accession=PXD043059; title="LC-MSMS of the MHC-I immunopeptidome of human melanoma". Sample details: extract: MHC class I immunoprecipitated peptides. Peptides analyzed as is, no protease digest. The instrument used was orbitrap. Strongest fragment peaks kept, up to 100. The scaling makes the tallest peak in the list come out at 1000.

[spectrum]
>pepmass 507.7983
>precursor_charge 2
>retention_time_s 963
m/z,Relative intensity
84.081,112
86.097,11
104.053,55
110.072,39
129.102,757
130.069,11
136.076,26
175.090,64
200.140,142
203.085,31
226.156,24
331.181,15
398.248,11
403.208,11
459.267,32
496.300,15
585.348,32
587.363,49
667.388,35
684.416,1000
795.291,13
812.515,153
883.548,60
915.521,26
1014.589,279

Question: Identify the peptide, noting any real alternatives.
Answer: MAKPKNRAV 0.99

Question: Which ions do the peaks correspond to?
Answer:
84.081: immonium K-NH3
104.053: immonium M
175.090: a2+
200.140: internal-AK
203.085: b2+
226.156: internal-KP
331.181: b3+
398.248: y7-NH3++
459.267: y4+
496.300: internal-PKNR
587.363: y5+
667.388: y6-NH3+
684.416: y6+
812.515: y7+
883.548: y8+
1014.589: precursor+

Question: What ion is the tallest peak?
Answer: What appears at m/z 684.416 is y6+, namely the last 6 residues (PKNRAV), charge 1+.

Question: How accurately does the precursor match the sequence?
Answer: The m/z should be 507.7975 in theory, so the error is +1.6 ppm.